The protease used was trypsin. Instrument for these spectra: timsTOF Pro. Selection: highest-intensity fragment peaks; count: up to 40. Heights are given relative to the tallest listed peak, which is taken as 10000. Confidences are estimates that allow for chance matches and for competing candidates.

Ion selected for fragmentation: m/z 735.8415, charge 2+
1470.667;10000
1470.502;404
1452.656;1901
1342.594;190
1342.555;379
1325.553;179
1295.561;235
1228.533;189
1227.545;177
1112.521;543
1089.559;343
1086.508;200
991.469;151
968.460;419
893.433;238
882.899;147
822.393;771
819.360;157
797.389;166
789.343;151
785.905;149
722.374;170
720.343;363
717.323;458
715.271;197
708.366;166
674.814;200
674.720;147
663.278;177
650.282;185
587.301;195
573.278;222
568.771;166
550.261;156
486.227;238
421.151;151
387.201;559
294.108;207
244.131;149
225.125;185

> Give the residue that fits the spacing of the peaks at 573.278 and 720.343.
Gap: 147.065 | Match: phenylalanine (F) | Residue mass: 147.068

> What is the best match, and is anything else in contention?
KDDGSFTFWPDR
Confidence in the match: confident, 99%

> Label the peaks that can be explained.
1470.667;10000 [p]
1470.502;404 [?]
1452.656;1901 [?]
1342.594;190 [?]
1342.555;379 [y11]
1325.553;179 [y11-17]
1295.561;235 [?]
1228.533;189 [?]
1227.545;177 [y10]
1112.521;543 [y9]
1089.559;343 [?]
1086.508;200 [?]
991.469;151 [?]
968.460;419 [y7]
893.433;238 [?]
882.899;147 [?]
822.393;771 [?]
819.360;157 [?]
797.389;166 [?]
789.343;151 [?]
785.905;149 [?]
722.374;170 [?]
720.343;363 [y5]
717.323;458 [?]
715.271;197 [?]
708.366;166 [?]
674.814;200 [?]
674.720;147 [?]
663.278;177 [y11-17^2+]
650.282;185 [b6]
587.301;195 [?]
573.278;222 [y4]
568.771;166 [?]
550.261;156 [?]
486.227;238 [?]
421.151;151 [?]
387.201;559 [y3]
294.108;207 [?]
244.131;149 [b2]
225.125;185 [?]

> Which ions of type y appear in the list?
y3, y4, y5, y7, y9, y10 and y11.

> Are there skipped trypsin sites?
1, on the C-terminal side of K1.

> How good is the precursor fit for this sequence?
The expected m/z is 735.8360, making the error +7.4 ppm.

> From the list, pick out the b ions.
b2 and b6.